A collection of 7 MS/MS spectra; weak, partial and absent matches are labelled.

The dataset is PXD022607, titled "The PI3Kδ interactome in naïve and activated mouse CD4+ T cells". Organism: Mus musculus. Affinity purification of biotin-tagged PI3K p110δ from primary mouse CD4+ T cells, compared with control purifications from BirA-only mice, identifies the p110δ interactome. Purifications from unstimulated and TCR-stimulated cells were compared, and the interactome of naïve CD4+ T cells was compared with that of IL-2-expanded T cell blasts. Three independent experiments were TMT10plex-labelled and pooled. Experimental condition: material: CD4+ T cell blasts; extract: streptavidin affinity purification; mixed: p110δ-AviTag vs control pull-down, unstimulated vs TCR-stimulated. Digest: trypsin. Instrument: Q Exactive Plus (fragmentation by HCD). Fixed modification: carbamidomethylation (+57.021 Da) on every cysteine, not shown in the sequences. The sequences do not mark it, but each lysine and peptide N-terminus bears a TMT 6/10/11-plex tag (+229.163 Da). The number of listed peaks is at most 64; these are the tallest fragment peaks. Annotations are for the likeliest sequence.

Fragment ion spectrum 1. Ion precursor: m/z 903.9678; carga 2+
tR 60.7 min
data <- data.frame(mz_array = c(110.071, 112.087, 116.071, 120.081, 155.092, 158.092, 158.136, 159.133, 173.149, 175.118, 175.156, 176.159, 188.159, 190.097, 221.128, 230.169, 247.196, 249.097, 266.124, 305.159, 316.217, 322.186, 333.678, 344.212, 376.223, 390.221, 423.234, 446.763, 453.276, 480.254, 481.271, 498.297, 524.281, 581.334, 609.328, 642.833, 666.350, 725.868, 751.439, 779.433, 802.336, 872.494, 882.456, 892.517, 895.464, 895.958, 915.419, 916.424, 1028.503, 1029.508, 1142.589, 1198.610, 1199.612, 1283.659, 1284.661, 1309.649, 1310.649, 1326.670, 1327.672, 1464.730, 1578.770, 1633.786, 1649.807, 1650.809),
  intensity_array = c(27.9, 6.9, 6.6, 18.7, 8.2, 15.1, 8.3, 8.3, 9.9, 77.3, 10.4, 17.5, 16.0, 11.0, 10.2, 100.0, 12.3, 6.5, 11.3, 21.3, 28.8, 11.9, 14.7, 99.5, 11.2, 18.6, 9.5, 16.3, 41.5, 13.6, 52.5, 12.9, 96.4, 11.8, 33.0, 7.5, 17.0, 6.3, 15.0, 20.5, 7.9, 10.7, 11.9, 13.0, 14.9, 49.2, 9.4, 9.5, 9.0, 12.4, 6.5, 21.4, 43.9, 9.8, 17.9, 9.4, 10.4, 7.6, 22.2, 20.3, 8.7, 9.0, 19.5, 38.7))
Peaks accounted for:
  175.12 y(1) +R
  322.19 y(2) +F
  423.23 y(3) +T
  524.28 y(4) +T
  802.34 y(6) +M(+31.99)D
  915.42 y(7) +L
  1028.50 y(8) +L
  1198.61 y(10) +GL
  1326.67 y(11) +Q
  344.21 b(1) +N
  481.27 b(2) +H
  609.33 b(3) +Q
  666.35 b(4) +G
  779.43 b(5) +L
  892.52 b(6) +L
  446.76 b(6)^2
  1283.66 b(9) +LM(+31.99)D
  158.09 y(1)-17
  305.16 y(2)-17
  1309.65 y(11)-17
  316.22 a(1)
  453.28 a(2)
  581.33 a(3)
  751.44 a(5)
  895.46 precursor-17^2
  266.12 int HQ
  110.07 immonium H
  112.09 immonium R-17
  120.08 immonium F
  230.17 whole tag
  916.42 y(7) 13C
  1310.65 y(11)-17 13C
Ranking:
- NHQGLLLM(+31.99)DTTFR (prob. 85%)
- none of these (prob. 15%)
Order not shown by the fragments: M8-D9

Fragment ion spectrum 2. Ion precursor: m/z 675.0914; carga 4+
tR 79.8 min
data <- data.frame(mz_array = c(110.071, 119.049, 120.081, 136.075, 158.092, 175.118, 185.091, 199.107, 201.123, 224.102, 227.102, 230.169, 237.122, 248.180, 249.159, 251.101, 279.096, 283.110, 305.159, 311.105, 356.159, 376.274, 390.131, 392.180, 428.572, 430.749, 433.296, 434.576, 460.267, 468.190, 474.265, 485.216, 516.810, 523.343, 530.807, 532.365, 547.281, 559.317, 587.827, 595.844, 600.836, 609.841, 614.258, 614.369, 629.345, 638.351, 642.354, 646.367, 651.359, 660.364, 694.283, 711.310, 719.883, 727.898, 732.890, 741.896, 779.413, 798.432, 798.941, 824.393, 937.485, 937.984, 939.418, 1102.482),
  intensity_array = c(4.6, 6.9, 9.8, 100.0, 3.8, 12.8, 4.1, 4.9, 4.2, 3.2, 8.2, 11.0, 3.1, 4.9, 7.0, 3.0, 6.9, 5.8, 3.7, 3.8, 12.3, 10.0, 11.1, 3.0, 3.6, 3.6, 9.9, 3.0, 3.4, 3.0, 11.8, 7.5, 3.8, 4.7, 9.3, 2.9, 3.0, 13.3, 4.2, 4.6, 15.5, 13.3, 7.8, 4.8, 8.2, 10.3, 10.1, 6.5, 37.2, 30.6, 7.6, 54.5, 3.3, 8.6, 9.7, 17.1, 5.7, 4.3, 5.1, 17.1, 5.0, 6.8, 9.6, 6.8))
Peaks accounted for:
  175.12 y(1) +R
  485.22 y(3) +M(+31.99)F
  614.26 y(4) +E
  711.31 y(5) +P
  356.16 y(5)^2
  824.39 y(6) +I
  939.42 y(7) +D
  1102.48 y(8) +Y
  430.75 b(5)^2
  474.27 b(6)^2 +S
  530.81 b(7)^2 +L
  559.32 b(8)^2 +G
  609.84 b(9)^2 +T
  660.36 b(10)^2 +T
  741.90 b(11)^2 +Y
  798.43 b(12)^2 +I
  937.49 b(14)^2 +YD
  158.09 y(1)-17
  305.16 y(2)-17
  468.19 y(3)-17
  694.28 y(5)-17
  600.84 b(9)-18^2
  651.36 b(10)-18^2
  732.89 b(11)-18^2
  199.11 int PE-28
  201.12 int SL
  227.10 int PE
  251.10 int YD-28
  279.10 int YD
  283.11 int M(+31.99)F-28
  311.11 int M(+31.99)F
  390.13 int PEM(+31.99)
  392.18 int IYD
  120.08 immonium F
  136.08 immonium Y
  230.17 whole tag
  798.94 b(12)^2 13C
  937.98 b(14)^2 13C
Ranking:
- RFQAQSLGTTYIYDIPEM(+31.99)FR (prob. 90%)
Order not shown by the fragments: R1-Q5, M18-F19

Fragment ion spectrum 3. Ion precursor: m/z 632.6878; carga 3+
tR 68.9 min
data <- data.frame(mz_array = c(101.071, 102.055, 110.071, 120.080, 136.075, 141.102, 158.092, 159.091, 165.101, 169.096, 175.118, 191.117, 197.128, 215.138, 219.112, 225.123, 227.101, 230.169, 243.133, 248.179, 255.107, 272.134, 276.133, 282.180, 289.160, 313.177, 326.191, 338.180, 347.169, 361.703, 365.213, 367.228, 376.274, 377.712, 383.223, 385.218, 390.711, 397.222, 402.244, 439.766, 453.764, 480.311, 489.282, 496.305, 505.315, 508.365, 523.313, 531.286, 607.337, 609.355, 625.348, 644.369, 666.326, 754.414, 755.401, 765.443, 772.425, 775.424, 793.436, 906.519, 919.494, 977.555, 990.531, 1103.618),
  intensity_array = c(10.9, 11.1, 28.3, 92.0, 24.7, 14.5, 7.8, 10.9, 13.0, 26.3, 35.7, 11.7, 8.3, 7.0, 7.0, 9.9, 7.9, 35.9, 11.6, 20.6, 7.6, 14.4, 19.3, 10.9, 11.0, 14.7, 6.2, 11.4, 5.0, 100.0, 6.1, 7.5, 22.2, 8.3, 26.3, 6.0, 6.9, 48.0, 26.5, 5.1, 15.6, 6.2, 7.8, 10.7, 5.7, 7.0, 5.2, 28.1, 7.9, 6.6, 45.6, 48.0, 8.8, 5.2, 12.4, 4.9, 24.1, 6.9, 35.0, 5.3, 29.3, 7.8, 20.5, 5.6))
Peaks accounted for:
  175.12 y(1) +R
  289.16 y(2) +N
  402.24 y(3) +L
  531.29 y(4) +E
  644.37 y(5) +L
  772.43 y(6) +Q
  919.49 y(7) +F
  990.53 y(8) +A
  1103.62 y(9) +L
  383.22 b(1) +H(+15.99)
  496.31 b(2) +L
  625.35 b(3) +E
  313.18 b(3)^2
  361.70 b(4)^2 +P
  793.44 b(5) +A
  397.22 b(5)^2
  906.52 b(6) +L
  453.76 b(6)^2
  977.56 b(7) +A
  489.28 b(7)^2
  158.09 y(1)-17
  272.13 y(2)-17
  385.22 y(3)-17
  754.41 y(6)-18
  755.40 y(6)-17
  377.71 y(6)-18^2
  607.34 b(3)-18
  775.42 b(5)-18
  765.44 a(5)
  141.10 int PA-28
  169.10 int PA
  191.12 int AF-28
  215.14 int LE-28
  219.11 int AF
  225.12 int LE-18
  227.10 int EP
  243.13 int LE
  276.13 int FQ
  282.18 int PAL
  347.17 int AFQ
  101.07 immonium Q
  102.06 immonium E
  110.07 immonium H
  120.08 immonium F
  230.17 whole tag
Ranking:
- H(+15.99)LEPALAFQLELNR (prob. 75%)
- none of these (prob. 25%)

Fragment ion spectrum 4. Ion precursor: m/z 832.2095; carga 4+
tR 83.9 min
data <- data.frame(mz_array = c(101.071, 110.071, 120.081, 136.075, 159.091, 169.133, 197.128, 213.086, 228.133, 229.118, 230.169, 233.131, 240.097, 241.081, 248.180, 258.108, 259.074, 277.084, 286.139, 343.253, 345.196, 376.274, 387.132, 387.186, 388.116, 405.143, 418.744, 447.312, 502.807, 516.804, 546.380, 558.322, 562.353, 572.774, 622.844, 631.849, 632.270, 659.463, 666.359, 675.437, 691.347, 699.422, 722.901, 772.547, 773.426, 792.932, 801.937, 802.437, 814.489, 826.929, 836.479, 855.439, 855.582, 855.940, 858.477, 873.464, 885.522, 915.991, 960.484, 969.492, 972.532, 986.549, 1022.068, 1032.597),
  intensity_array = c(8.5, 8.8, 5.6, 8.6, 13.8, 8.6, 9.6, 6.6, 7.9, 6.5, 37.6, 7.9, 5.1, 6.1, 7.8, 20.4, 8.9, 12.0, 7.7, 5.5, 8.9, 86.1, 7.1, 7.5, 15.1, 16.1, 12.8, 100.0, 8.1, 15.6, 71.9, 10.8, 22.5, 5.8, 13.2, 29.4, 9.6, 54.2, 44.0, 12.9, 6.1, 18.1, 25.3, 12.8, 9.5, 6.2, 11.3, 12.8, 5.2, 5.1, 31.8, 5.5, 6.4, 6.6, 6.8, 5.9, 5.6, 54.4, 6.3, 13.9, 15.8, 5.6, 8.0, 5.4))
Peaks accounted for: no ion series assigned
Ranking: unidentified

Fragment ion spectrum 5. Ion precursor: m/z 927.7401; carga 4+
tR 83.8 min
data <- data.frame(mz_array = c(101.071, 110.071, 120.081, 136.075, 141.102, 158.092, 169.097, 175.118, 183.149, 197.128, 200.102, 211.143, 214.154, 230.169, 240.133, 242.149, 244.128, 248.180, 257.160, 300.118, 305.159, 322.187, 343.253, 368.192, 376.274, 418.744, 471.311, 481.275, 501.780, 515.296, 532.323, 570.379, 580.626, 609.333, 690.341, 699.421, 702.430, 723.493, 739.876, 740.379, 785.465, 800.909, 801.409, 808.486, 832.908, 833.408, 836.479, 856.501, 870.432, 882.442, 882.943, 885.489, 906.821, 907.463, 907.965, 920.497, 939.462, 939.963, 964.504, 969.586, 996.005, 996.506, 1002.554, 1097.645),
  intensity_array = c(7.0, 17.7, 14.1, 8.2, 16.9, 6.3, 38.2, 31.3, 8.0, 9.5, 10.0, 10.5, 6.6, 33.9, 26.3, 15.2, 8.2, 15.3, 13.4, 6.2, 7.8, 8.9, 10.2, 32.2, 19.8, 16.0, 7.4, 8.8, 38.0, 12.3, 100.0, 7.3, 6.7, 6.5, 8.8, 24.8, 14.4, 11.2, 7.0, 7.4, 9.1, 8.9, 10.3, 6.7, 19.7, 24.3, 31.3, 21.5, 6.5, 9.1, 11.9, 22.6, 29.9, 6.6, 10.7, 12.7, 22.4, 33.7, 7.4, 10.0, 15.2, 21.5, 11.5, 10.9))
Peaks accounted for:
  175.12 y(1) +R
  322.19 y(2) +F
  532.32 y(4) +PL
  702.43 y(6) +GI
  920.50 y(8) +AM(+15.99)
  343.25 b(1) +L
  471.31 b(2) +Q
  570.38 b(3) +V
  699.42 b(4) +E
  836.48 b(5) +H
  418.74 b(5)^2
  158.09 y(1)-17
  305.16 y(2)-17
  515.30 y(4)-17
  785.47 y(7)-64
  856.50 y(8)-64
  969.59 y(9)-64
  1097.65 y(10)-64
  808.49 a(5)
  240.13 int PAA
  368.19 int PAAQ
  481.28 int PAAQL
  609.33 int PAAQLQ
  101.07 immonium Q
  110.07 immonium H
  120.08 immonium F
  230.17 whole tag
Ranking:
- LQVEHPCTEMVADVNLPAAQLQIAM(+15.99)GIPLFR via the M+1 peak (prob. 80%)
- LQVEHPCTEMVADVN(+0.98)LPAAQLQIAM(+15.99)GIPLFR (prob. 5%)
- none of these (prob. 15%)

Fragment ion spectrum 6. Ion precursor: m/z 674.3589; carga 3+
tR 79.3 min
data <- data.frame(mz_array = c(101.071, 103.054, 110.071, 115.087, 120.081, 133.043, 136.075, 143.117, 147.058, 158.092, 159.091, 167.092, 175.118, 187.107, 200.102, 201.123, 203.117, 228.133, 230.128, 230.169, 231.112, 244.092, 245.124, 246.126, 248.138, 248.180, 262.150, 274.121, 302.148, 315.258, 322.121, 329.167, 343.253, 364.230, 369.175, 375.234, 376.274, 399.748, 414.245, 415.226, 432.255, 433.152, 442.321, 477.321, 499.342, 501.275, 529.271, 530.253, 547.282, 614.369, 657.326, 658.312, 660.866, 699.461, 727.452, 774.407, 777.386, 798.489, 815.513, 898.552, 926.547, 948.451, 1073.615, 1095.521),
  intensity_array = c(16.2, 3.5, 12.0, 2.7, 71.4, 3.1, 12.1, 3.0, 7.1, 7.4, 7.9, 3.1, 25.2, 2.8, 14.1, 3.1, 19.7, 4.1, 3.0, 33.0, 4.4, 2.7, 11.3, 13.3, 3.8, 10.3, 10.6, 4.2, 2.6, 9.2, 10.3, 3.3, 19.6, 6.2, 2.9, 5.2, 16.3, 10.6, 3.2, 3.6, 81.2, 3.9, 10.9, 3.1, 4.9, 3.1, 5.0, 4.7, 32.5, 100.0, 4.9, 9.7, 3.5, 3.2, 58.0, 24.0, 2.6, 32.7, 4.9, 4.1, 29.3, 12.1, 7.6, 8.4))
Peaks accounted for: no ion series assigned
Ranking: no reliable match

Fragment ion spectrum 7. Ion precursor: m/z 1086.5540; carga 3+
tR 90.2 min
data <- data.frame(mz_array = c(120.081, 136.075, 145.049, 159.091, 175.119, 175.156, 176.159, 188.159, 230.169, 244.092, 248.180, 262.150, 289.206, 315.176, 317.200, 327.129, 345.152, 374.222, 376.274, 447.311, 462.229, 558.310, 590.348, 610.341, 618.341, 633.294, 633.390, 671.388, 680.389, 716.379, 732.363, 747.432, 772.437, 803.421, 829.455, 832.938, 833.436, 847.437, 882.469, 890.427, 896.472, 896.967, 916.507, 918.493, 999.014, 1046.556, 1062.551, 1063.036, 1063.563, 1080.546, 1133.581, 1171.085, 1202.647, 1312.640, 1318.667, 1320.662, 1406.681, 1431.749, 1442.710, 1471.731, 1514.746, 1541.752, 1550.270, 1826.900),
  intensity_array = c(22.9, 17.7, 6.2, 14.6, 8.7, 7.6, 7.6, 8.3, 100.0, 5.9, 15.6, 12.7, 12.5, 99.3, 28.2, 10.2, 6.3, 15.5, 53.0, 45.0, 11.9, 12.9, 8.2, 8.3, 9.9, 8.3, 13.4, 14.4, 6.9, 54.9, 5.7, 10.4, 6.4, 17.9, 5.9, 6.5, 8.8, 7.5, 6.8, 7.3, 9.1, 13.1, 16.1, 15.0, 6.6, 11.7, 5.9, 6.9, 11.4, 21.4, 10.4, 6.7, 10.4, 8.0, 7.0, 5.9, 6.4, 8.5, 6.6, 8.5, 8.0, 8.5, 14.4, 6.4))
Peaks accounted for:
  376.27 y(1) +K
  447.31 y(2) +A
  633.39 y(3) +W
  747.43 y(4) +N
  918.49 y(6) +GN
  1046.56 y(8) +GA
  1133.58 y(9) +S
  1318.67 y(11) +GQ
  1826.90 y(15)
  1320.66 y(22)^2
  1442.71 y(24)^2 +PF
  317.20 b(1) +S
  374.22 b(2) +G
  618.34 b(4) +PF
  803.42 b(6) +GQ
  916.51 b(7) +I
  1063.56 b(8) +F
  610.34 b(9)^2 +R
  1431.75 b(11) +PD
  716.38 b(11)^2
  847.44 b(13)^2 +N(+0.98)F
  896.97 b(14)^2 +V
  999.01 b(16)^2 +FG
  1063.04 b(17)^2 +Q
  1202.65 b(9)-17
  289.21 a(1)
  590.35 a(4)
  1080.55 precursor-18^3
  120.08 immonium F
  159.09 immonium W
  230.17 whole tag
Ranking:
- SGPFGQIFRPDN(+0.98)FVFGQSGAGNNWAK (prob. 75%)
- SGPFGQIFRPDNFVFGQSGAGNNWAK via the M+1 peak (prob. 20%)